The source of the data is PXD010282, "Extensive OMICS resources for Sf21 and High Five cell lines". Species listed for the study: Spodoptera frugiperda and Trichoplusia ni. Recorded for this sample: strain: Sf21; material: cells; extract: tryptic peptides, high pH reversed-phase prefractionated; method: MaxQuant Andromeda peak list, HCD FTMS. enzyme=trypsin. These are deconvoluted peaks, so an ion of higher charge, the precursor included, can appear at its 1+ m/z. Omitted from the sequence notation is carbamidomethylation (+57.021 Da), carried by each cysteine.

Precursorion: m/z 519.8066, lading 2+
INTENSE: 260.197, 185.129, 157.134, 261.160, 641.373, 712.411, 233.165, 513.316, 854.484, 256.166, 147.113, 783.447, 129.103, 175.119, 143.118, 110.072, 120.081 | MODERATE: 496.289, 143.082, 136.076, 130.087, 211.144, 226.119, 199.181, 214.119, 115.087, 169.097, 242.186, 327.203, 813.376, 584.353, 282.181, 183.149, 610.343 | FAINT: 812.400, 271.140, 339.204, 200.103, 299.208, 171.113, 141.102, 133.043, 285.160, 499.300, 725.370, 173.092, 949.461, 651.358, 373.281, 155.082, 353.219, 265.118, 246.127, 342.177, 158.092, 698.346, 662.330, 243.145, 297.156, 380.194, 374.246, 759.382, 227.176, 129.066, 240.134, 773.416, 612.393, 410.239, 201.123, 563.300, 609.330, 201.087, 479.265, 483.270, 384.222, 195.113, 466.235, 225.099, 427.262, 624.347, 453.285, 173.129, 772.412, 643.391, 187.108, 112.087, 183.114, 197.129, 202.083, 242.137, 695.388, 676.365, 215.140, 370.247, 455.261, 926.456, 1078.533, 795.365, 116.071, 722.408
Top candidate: ALAAAGAPQLR
Match probability: 99%
Molecular formula: C45H79N15O13
Matched intensity: 50%
Bonds covered: 7 of 10
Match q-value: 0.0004
Measured neutral mass: 1037.599 Da
Fragment assignments:
| m/z | ion |
|---|---|
| 175.119 | y1 |
| 513.316 | y4 |
| 584.353 | y5 |
| 641.373 | y6 |
| 712.411 | y7 |
| 783.447 | y8 |
| 854.484 | y9 |
| 185.129 | b2 |
| 256.166 | b3 |
| 327.203 | b4 |
| 455.261 | b6 |
| 158.092 | y1-NH3 |
| 496.289 | y4-NH3 |
| 624.347 | y6-NH3 |
| 695.388 | y7-NH3 |
| 157.134 | a2 |
| 299.208 | a4 |
| 115.087 | internal AA-CO |
| 129.066 | internal AG |
| 141.102 | internal AP-CO |
| 143.082 | internal AA |
| 169.097 | internal AP |
| 200.103 | internal AAG |
| 214.119 | internal AAA |
| 226.119 | internal PQ |
| 271.140 | internal AAAG |
| 297.156 | internal APQ |
| 339.204 | internal PQL |
| 410.239 | internal APQL |
| 112.087 | Imm-R-NH3 |